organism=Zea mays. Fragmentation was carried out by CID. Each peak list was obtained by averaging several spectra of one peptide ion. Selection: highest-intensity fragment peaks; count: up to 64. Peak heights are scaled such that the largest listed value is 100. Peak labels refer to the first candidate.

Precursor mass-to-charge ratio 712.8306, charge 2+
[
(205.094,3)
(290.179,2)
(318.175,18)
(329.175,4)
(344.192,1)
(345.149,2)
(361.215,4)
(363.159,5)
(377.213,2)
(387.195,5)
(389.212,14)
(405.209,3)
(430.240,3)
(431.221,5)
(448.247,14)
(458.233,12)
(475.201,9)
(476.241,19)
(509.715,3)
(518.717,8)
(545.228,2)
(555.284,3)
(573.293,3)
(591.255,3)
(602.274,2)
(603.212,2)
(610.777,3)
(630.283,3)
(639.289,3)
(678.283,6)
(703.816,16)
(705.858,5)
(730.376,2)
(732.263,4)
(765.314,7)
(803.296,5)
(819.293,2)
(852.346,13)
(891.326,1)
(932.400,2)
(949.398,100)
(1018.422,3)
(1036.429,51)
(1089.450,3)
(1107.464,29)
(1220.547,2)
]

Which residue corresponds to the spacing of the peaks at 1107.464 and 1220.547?
Observed 113.083, residue mass 113.084, matched to leucine or isoleucine (L/I).

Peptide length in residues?
It has 14 residues.

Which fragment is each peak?
591.255 [y5], 678.283 [y6 +S], 765.314 [y7 +S], 852.346 [y8 +S], 475.201 [y9 2+ +P], 1036.429 [y10 +S], 518.717 [y10 2+], 1107.464 [y11 +A], 1220.547 [y12 +L], 610.777 [y12 2+], 639.289 [y13 2+ +G], 205.094 [b2 +FG], 318.175 [b3 +L], 389.212 [b4 +A], 476.241 [b5 +S], 573.293 [b6 +P], 329.175 [y3-H2O], 1018.422 [y10-H2O], 509.715 [y10-H2O 2+], 1089.450 [y11-H2O], 545.228 [y11-H2O 2+], 630.283 [y13-H2O 2+], 458.233 [b5-H2O], 555.284 [b6-H2O], 290.179 [a3], 361.215 [a4], 448.247 [a5], 703.816 [p-H2O 2+], 603.212 [internal PSSSDE]

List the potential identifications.
1. FGLASPSSSDEEAK - 0.98

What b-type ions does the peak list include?
b2, b3, b4, b5 and b6.

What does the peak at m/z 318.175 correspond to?
The peak at m/z 318.175 belongs to b3, i.e. the first 3 residues (FGL), charge 1+.

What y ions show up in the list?
y5, y6, y7, y8, y9, y10, y11, y12 and y13.